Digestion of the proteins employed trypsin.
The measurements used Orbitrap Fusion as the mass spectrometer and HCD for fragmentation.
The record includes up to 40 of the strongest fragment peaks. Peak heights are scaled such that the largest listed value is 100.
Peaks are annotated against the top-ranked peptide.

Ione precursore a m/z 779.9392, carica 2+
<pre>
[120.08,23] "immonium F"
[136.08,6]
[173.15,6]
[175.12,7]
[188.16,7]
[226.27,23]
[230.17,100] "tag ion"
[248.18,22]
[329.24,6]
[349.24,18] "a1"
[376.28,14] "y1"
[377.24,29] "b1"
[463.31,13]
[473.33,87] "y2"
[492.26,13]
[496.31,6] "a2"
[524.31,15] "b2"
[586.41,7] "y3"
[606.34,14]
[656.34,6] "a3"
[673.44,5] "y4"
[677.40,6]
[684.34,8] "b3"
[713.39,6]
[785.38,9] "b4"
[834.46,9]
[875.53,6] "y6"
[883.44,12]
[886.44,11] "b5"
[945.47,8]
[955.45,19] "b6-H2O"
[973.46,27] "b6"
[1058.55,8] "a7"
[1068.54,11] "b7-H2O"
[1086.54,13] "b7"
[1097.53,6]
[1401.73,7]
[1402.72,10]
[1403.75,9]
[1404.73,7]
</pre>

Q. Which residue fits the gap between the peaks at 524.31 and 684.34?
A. Taking the difference yields 160.03, in agreement with cysteine (C) with carbamidomethylation, residue mass 160.03.

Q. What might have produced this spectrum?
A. (+229.16)-FFC(+57.02)TTSIPK(+229.16), probability 99%

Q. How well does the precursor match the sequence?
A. Taking 779.9388 as the calculated m/z, the error equals +0.5 ppm.

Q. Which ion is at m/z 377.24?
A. The peak at m/z 377.24 is the ion b1, which here means the first residue (F), charge 1+.

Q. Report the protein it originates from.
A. C2 domain-containing protein 5 (C2CD5, Q86YS7), residues 146 to 154.

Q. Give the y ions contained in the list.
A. y1, y2, y3, y4 and y6.